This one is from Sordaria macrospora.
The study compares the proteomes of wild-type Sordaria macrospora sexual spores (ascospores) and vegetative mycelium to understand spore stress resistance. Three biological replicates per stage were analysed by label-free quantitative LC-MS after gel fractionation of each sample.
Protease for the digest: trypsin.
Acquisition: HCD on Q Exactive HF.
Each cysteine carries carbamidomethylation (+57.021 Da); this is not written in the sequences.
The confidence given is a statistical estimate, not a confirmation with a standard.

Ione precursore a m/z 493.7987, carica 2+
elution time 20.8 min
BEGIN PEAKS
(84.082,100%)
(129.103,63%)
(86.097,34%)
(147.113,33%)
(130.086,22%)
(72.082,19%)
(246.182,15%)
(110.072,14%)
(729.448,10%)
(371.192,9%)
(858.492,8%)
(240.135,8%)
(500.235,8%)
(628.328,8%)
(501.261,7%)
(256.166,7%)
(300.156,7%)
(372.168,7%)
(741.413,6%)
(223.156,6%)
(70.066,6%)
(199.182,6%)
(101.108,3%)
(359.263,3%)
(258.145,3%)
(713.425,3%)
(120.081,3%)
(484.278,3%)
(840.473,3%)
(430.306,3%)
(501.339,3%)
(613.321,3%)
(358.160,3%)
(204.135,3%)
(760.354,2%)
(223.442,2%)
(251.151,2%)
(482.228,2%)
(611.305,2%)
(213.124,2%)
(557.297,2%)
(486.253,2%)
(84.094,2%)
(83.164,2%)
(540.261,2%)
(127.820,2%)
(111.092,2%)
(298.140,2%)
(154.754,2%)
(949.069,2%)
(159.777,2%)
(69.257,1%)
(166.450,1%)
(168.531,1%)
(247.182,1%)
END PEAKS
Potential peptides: {"KEDIAALVK": "99%"}
Modifications: none
Chemical formula: C44H79N11O14
Calculated mass: 985.5808 Da
Share of listed intensity explained: 79%
Precursor neutral mass: 985.583 Da
Identified fragments:
72.082: V immonium
84.082: K-NH3 immonium
86.097: L/I immonium
101.108: a1
129.103: y1-H2O
130.086: y1-NH3
147.113: y1
240.135: b2-H2O
246.182: y2
256.166: internal IAA
258.145: b2
300.156: internal DIA
358.160: internal EDI
359.263: y3
371.192: internal DIAA
430.306: y4
486.253: b4
501.339: y5
540.261: b5-NH3
557.297: b5
611.305: b6-NH3
628.328: b6
729.448: y7
741.413: b7
840.473: b8
858.492: y8